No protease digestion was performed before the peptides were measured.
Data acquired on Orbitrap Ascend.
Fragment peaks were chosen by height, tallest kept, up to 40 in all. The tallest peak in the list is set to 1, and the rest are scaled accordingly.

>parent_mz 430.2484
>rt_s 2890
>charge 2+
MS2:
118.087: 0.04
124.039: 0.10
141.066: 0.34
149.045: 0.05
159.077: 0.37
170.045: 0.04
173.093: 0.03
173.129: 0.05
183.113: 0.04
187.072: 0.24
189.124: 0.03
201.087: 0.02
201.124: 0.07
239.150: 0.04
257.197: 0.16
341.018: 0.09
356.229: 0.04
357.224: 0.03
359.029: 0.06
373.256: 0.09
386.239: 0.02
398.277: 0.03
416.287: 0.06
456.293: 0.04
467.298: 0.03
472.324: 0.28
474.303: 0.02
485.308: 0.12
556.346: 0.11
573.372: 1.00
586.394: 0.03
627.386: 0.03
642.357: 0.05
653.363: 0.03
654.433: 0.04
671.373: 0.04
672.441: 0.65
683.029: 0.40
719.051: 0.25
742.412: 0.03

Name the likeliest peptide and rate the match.
GESGIKVAV
Reliability: secure
Alternative assignments: none close

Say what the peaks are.
y1: 118.087
a2: 159.077
b2: 187.072
y2: 189.124
y4-H2O: 398.277
y4: 416.287
y6: 586.394
b7-H2O: 653.363
b7: 671.373
b8: 742.412

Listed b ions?
b2, b7 and b8.

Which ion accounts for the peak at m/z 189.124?
m/z 189.124 is assigned as y2, that is, the last 2 residues (AV), charge 1+.

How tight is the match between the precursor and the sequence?
+1.4 ppm, based on a calculated m/z of 430.2478.

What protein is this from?
WD repeat-containing protein 82 (WDR82, Q6UXN9), residues 268 to 276.